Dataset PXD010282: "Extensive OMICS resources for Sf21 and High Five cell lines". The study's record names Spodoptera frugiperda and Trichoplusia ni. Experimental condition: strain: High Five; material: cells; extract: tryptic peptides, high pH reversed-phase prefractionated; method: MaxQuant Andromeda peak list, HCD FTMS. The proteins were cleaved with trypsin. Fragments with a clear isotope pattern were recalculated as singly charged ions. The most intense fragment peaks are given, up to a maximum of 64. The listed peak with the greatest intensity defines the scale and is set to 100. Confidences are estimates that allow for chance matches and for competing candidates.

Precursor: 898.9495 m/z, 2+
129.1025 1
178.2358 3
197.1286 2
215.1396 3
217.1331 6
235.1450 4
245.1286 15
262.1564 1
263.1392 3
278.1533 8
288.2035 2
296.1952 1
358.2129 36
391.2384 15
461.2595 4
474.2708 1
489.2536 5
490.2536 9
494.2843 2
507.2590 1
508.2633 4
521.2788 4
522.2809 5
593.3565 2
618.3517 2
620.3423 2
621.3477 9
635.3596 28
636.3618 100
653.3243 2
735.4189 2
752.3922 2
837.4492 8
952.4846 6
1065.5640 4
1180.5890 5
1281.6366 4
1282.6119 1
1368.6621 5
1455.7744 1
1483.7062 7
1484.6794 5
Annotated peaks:
- y2, 288.2035
- y4, 474.2708
- y7, 837.4492
- y8, 952.4846
- y9, 1065.5640
- y10, 1180.5890
- y11, 1281.6366
- y12, 1368.6621
- y13, 1483.7062
- b2, 215.1396
- b2-H2O, 197.1286
- b3-H2O, 296.1952
Hits:
1) LTVDSTDLDSYLGELR | 90%
Molecular formula: C77H125N19O30
Calculated mass: 1795.8840 Da
Matched intensity: 15%
Cleavages seen: 10 of 15
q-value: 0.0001
Species: Trichoplusia ni
Order not shown by the fragments: L1-T2, S10-L12, G13-E14, L15-R16